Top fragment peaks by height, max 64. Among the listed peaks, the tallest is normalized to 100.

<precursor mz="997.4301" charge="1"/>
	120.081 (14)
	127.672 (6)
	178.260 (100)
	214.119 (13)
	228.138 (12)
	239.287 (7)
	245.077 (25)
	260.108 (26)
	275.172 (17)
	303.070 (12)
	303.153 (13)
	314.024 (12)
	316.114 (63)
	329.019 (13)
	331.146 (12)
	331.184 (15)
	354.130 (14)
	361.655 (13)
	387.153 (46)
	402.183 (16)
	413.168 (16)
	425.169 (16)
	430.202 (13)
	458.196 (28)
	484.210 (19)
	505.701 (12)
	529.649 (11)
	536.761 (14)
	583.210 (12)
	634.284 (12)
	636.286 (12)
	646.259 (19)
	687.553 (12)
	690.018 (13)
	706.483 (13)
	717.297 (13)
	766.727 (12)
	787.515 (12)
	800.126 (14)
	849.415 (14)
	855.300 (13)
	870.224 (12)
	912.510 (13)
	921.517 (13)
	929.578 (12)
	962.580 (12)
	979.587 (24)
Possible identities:
  DEAAAMGAVY (confident, 99%)
Molecular formula: C42H64N10O16S | Theoretical neutral mass: 996.4222 Da | Species: Homo sapiens | Neutral mass: 996.423 Da | Stretches of unproven order: D1-E2, M6-G7, V9-Y10
Annotation:
int(AAA): 214.119
int(GAV): 228.138
b2: 245.077
int(AMG): 260.108
b3: 316.114
int(AAMG): 331.146
b4: 387.153
b5: 458.196
b7: 646.259
b8: 717.297

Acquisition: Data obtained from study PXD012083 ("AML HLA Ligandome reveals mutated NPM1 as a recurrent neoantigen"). The biological material was derived from Homo sapiens. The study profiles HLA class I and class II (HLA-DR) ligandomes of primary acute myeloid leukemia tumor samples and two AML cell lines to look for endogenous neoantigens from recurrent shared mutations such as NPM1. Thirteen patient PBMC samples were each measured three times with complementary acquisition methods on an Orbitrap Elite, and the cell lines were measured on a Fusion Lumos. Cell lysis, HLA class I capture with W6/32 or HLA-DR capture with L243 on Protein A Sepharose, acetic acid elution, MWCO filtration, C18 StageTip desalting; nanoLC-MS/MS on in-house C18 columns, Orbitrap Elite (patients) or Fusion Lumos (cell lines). Sample details: clinical group: acute myeloid leukemia; extract: HLA-bound peptides (immunoprecipitation). No protease digestion was performed before the peptides were measured. The spectra were recorded with HCD fragmentation.